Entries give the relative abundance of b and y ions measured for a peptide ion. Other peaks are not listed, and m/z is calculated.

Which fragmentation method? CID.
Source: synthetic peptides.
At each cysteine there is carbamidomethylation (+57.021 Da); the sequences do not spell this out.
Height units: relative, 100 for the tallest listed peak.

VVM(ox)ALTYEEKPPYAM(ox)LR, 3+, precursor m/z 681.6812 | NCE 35
m/z: 346.180; Int: 7 b3
m/z: 383.699; Int: 1 y6^2
m/z: 417.217; Int: 5 b4
m/z: 432.226; Int: 24 y7^2
m/z: 496.273; Int: 4 y8^2
m/z: 506.276; Int: 1 y4
m/z: 530.301; Int: 9 b5
m/z: 560.795; Int: 8 y9^2
m/z: 590.800; Int: 3 b10^2
m/z: 625.316; Int: 9 y10^2
m/z: 631.348; Int: 7 b6
m/z: 639.326; Int: 4 b11^2
m/z: 669.339; Int: 3 y5
m/z: 706.848; Int: 20 y11^2
m/z: 757.371; Int: 48 y12^2
m/z: 766.392; Int: 6 y6
m/z: 794.412; Int: 2 b7
m/z: 804.903; Int: 16 b14^2
m/z: 813.913; Int: 26 y13^2
m/z: 849.432; Int: 46 y14^2
m/z: 863.444; Int: 13 y7
m/z: 878.420; Int: 1 b15^2
m/z: 923.454; Int: 100 b8
m/z: 934.962; Int: 1 b16^2
m/z: 972.484; Int: 3 y16^2
m/z: 1052.497; Int: 5 b9
m/z: 1180.592; Int: 6 b10

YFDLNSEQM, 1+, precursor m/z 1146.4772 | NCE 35
m/z: 407.159; Int: 2 y3
m/z: 426.166; Int: 19 b3
m/z: 494.192; Int: 6 y4
m/z: 539.250; Int: 7 b4
m/z: 608.234; Int: 32 y5
m/z: 653.293; Int: 38 b5
m/z: 721.319; Int: 23 y6
m/z: 740.325; Int: 21 b6
m/z: 836.345; Int: 15 y7
m/z: 869.368; Int: 63 b7
m/z: 983.414; Int: 2 y8
m/z: 997.426; Int: 100 b8

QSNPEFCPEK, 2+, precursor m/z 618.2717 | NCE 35
m/z: 216.098; Int: 12 b2
m/z: 330.141; Int: 6 b3
m/z: 373.208; Int: 41 y3
m/z: 453.705; Int: 100 y7^2
m/z: 510.726; Int: 24 y8^2
m/z: 533.239; Int: 65 y4
m/z: 554.242; Int: 18 y9^2
m/z: 680.307; Int: 41 y5
m/z: 703.305; Int: 12 b6
m/z: 809.350; Int: 6 y6
m/z: 863.335; Int: 6 b7
m/z: 906.403; Int: 88 y7
m/z: 1020.445; Int: 24 y8

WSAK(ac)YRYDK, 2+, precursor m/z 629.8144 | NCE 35
m/z: 258.134; Int: 6 b4^2
m/z: 262.140; Int: 4 y2
m/z: 274.119; Int: 21 b2
m/z: 339.666; Int: 3 b5^2
m/z: 345.156; Int: 6 b3
m/z: 372.687; Int: 12 y5^2
m/z: 425.203; Int: 19 y3
m/z: 457.740; Int: 15 y6^2
m/z: 493.259; Int: 100 y7^2
m/z: 499.248; Int: 11 b7^2
m/z: 515.261; Int: 36 b4
m/z: 536.775; Int: 61 y8^2
m/z: 556.762; Int: 22 b8^2
m/z: 581.304; Int: 46 y4
m/z: 678.325; Int: 4 b5
m/z: 744.367; Int: 95 y5
m/z: 834.426; Int: 20 b6
m/z: 914.473; Int: 47 y6
m/z: 985.510; Int: 80 y7
m/z: 997.489; Int: 27 b7
m/z: 1072.542; Int: 31 y8
m/z: 1112.516; Int: 84 b8

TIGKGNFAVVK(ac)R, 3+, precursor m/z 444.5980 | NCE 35
m/z: 175.119; Int: 11 y1
m/z: 215.139; Int: 20 b2
m/z: 222.650; Int: 8 y3^2
m/z: 272.160; Int: 18 b3
m/z: 307.703; Int: 4 y5^2
m/z: 345.224; Int: 17 y2
m/z: 359.698; Int: 8 b7^2
m/z: 381.237; Int: 21 y6^2
m/z: 395.216; Int: 65 b8^2
m/z: 400.255; Int: 8 b4
m/z: 438.259; Int: 8 y7^2
m/z: 494.285; Int: 5 b10^2
m/z: 543.361; Int: 77 y4
m/z: 559.327; Int: 100 y10^2
m/z: 571.320; Int: 4 b6
m/z: 579.338; Int: 3 b11^2
m/z: 614.398; Int: 5 y5
m/z: 615.870; Int: 2 y11^2
m/z: 718.388; Int: 8 b7
m/z: 789.425; Int: 19 b8
m/z: 888.494; Int: 5 b9

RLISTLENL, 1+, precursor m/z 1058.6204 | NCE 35
m/z: 383.277; Int: 2 b3
m/z: 470.309; Int: 3 b4
m/z: 488.271; Int: 3 y4
m/z: 571.356; Int: 7 b5
m/z: 589.319; Int: 2 y5
m/z: 676.351; Int: 1 y6
m/z: 684.440; Int: 9 b6
m/z: 813.483; Int: 100 b7
m/z: 927.526; Int: 46 b8

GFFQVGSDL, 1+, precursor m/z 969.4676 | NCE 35
m/z: 352.166; Int: 3 b3
m/z: 391.182; Int: 1 y4
m/z: 480.224; Int: 11 b4
m/z: 490.251; Int: 39 y5
m/z: 579.293; Int: 77 b5
m/z: 618.309; Int: 25 y6
m/z: 636.314; Int: 27 b6
m/z: 723.346; Int: 41 b7
m/z: 765.378; Int: 32 y7
m/z: 838.373; Int: 100 b8
m/z: 912.446; Int: 2 y8

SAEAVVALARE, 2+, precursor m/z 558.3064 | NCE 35
m/z: 288.119; Int: 2 b3
m/z: 304.162; Int: 9 y2
m/z: 359.156; Int: 3 b4
m/z: 375.199; Int: 13 y3
m/z: 458.225; Int: 13 b5
m/z: 479.272; Int: 3 y9^2
m/z: 484.780; Int: 100 b10^2
m/z: 488.283; Int: 10 y4
m/z: 514.790; Int: 4 y10^2
m/z: 628.330; Int: 8 b7
m/z: 658.388; Int: 17 y6
m/z: 741.414; Int: 10 b8
m/z: 757.457; Int: 4 y7
m/z: 812.451; Int: 12 b9
m/z: 828.494; Int: 2 y8
m/z: 957.536; Int: 1 y9
m/z: 968.552; Int: 22 b10

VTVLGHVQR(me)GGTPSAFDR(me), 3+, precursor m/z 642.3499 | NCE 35
m/z: 189.135; Int: 2 y1
m/z: 201.123; Int: 2 b2
m/z: 300.192; Int: 2 b3
m/z: 353.680; Int: 7 y6^2
m/z: 353.716; Int: 2 b7^2
m/z: 413.276; Int: 2 b4
m/z: 461.225; Int: 2 y9^2
m/z: 470.297; Int: 2 b5
m/z: 502.804; Int: 4 b9^2
m/z: 522.267; Int: 2 y4
m/z: 531.314; Int: 2 b10^2
m/z: 546.283; Int: 6 y10^2
m/z: 559.825; Int: 2 b11^2
m/z: 607.356; Int: 7 b6
m/z: 609.299; Int: 28 y5
m/z: 610.349; Int: 44 b12^2
m/z: 658.875; Int: 2 b13^2
m/z: 659.847; Int: 18 y12^2
m/z: 702.391; Int: 2 b14^2
m/z: 706.425; Int: 19 b7
m/z: 728.376; Int: 17 y13^2
m/z: 737.910; Int: 2 b15^2
m/z: 756.887; Int: 100 y14^2
m/z: 807.400; Int: 2 y7
m/z: 813.429; Int: 52 y15^2
m/z: 834.483; Int: 2 b8
m/z: 862.963; Int: 36 y16^2
m/z: 864.421; Int: 8 y8
m/z: 868.958; Int: 12 b17^2
m/z: 913.487; Int: 3 y17^2
m/z: 921.442; Int: 3 y9
m/z: 1118.643; Int: 1 b11
m/z: 1219.691; Int: 1 b12